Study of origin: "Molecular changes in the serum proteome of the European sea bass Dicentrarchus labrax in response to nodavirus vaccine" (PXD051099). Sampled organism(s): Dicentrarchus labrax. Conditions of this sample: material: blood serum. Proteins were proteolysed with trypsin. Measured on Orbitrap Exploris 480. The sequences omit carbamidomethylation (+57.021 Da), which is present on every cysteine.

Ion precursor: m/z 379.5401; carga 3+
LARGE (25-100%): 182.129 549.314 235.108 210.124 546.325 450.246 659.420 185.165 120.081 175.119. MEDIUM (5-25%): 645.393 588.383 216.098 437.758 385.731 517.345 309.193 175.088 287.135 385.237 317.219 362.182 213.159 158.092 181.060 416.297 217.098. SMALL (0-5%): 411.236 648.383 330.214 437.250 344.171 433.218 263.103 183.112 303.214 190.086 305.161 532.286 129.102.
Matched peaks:
- 120.08: imm(F)
- 158.09: y1-NH3
- 175.12: y1
- 235.11: a2
- 263.10: b2
- 287.14: int(SQA)
- 303.21: y2
- 330.21: y6^2+
- 385.24: y7-H2O^2+
- 385.73: y7-NH3^2+
- 416.30: y3
- 437.76: y8^2+
- 517.35: y4
- 588.38: y5
- 659.42: y6
Assignment: DFSQAATLKR, probability 99%
Modifications: none
Error: -0.1 ppm
Order not fixed by the main ion series: D1-F2, S3-Q4